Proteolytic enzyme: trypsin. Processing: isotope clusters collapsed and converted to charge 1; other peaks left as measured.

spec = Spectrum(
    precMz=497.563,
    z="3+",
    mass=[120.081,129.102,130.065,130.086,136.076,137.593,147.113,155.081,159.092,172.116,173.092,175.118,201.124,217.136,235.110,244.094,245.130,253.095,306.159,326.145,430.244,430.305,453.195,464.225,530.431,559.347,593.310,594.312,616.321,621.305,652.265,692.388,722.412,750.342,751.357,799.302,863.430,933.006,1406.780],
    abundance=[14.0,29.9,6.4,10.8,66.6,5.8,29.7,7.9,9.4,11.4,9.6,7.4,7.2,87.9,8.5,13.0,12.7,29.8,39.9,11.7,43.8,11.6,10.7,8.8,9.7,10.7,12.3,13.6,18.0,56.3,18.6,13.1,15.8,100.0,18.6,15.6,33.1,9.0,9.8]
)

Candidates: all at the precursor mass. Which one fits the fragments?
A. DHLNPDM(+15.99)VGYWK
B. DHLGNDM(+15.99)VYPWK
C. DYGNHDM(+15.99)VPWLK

(B)
For the b and y ions, the match counts are 2 for A, 7 for B and 1 for C.

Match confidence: near certain
Annotated peaks: 129.102 (y1-H2O+), 130.086 (y1-NH3+), 136.076 (imm. Y), 147.113 (y1+), 159.092 (imm. W), 253.095 (b2+), 430.244 (y3+), 593.310 (y4+), 652.265 (b6+), 692.388 (y5+), 799.302 (b7+)